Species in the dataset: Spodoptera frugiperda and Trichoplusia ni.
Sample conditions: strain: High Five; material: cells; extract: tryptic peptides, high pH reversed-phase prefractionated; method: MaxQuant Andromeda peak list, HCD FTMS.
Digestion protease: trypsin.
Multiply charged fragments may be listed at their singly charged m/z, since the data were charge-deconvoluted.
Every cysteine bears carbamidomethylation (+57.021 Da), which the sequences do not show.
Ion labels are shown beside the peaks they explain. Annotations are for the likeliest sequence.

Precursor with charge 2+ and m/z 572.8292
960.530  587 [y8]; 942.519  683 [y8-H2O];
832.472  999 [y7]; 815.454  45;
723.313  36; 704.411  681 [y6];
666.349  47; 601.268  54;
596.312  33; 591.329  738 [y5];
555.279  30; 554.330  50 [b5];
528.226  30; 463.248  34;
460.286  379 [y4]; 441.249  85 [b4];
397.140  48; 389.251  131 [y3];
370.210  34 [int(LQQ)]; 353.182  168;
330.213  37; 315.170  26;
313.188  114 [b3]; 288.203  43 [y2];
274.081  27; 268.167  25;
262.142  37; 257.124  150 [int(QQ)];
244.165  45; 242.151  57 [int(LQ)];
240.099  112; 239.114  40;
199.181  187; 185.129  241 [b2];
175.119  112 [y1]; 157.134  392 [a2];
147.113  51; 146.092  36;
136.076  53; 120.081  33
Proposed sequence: ALQQLMATLR 99%
Chemical formula: C49H89N15O14S | Mass error: +0.4 ppm | Residues the ladder does not order: A1-L2